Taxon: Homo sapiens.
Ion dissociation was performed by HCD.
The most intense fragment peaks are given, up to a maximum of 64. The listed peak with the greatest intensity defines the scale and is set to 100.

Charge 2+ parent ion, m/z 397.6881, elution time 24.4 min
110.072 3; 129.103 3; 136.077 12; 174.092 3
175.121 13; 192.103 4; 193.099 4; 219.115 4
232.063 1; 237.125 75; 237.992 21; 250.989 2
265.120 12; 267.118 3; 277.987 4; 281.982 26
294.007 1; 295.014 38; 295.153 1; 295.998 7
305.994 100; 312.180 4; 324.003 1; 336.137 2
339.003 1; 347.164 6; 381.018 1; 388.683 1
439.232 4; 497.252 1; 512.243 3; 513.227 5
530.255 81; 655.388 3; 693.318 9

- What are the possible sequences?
  #1 TYMSHR: strong

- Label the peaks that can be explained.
    110.072 immonium H
  136.077 immonium Y
  175.121 y1
  237.125 a2
  265.120 b2
  295.153 y2-NH3
  312.180 y2
  347.164 y5++
  388.683 prec-H2O++
  512.243 y4-H2O
  513.227 y4-NH3
  530.255 y4
  693.318 y5

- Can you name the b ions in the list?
  b2.

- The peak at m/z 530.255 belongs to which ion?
  m/z 530.255, ion y4, the last 4 residues (MSHR), charge 1+.

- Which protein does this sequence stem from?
  Polycomb protein SUZ12 (SUZ12, Q15022), residues 116 to 121.